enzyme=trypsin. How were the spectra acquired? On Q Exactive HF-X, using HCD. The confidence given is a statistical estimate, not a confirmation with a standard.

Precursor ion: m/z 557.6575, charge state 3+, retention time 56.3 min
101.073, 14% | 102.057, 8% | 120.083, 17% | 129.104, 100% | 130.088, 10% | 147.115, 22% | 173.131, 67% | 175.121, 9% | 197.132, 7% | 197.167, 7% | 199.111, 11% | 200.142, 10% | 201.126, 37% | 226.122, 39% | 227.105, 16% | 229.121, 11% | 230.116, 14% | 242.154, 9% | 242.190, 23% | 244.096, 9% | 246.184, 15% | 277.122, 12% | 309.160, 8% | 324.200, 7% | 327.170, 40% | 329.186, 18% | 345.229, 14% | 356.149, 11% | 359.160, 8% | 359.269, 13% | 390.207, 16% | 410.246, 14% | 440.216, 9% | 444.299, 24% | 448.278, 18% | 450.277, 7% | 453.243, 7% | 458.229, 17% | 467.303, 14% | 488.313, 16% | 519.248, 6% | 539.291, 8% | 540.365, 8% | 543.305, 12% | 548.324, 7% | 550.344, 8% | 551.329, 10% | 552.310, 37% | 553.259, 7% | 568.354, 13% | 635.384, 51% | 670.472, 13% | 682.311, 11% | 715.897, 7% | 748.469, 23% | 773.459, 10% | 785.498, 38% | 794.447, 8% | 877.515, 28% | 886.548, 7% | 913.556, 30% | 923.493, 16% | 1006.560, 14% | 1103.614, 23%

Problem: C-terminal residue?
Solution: Lysine, i.e. K.

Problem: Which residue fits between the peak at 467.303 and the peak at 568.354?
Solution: The gap amounts to 101.051; the matching residue is threonine (T) at residue mass 101.048.

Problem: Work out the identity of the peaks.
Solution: immonium Q (101.073), immonium E (102.057), immonium F (120.083), y1-H2O (129.104), y1-NH3 (130.088), y1 (147.115), b2 (242.190), y2 (246.184), int. PQT-H2O (309.160), b6-H2O^2+ (324.200), int. PQT (327.170), int. PEE (356.149), y3 (359.269), int. EIF (390.207), b4-NH3 (450.277), b8-H2O^2+ (453.243), b4 (467.303), y4 (488.313), int. EEIF (519.248), y9-H2O^2+ (543.305), b5-H2O (550.344), b5-NH3 (551.329), y9^2+ (552.310), b5 (568.354), y5 (635.384), int. PQTPEE (682.311), y6 (748.469), b7 (794.447), y7 (877.515), b8 (923.493), y8 (1006.560), y9 (1103.614)

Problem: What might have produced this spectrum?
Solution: KIPQTPEEIFEIVK (prob. 99%)
Likely co-fragmented peptide: SLQDLIVAVR, 2+, precursor 557.34. Ions: y1 (175.121), b2 (201.126), b3 (329.186), y3 (345.229), y4 (444.299), y6 (670.472), y7 (785.498), y8 (913.556)